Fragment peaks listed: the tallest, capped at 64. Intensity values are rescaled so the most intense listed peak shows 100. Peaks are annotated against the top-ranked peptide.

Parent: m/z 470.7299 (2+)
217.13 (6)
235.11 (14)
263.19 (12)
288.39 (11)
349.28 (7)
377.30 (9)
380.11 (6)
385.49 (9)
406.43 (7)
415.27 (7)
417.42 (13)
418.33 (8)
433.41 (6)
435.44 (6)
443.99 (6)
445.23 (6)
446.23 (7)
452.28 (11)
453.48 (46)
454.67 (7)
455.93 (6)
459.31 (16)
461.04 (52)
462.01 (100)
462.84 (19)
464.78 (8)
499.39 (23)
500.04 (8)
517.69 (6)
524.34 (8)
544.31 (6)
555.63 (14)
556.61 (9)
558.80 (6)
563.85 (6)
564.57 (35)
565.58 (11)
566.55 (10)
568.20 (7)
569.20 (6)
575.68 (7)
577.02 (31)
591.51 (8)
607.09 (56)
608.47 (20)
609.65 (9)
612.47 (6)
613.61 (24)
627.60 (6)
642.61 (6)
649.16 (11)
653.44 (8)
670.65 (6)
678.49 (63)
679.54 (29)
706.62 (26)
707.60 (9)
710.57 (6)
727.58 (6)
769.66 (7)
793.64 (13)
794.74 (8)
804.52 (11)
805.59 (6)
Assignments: 263.19 [b2], 288.39 [y2], 349.28 [a3], 377.30 [b3], 417.42 [y3], 462.01 [precursor-H2O²⁺], 524.34 [b4], 564.57 [y4], 565.58 [y4+i], 653.44 [b5], 678.49 [y5], 679.54 [y5+i], 793.64 [y6], 794.74 [y6+i]
First choice: FDNFEIR
Estimated confidence: very likely, 95%
Other contenders: -
Chemical formula: C43H61N11O13
Calculated mass: 939.4450 Da
Matched intensity: 35%
Cleavages seen: 5 of 6
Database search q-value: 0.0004
Measured neutral mass: 939.445 Da

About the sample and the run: Sample from Selaginella moellendorffii. Sample details: run type: fraction series; material: green tissue; extract: native protein extract, size exclusion chromatography; fraction: SEC fraction 05. Digestion enzyme: trypsin. The peptides were measured on Orbitrap Fusion Lumos. The fragment scans are low resolution (about ±0.5 m/z).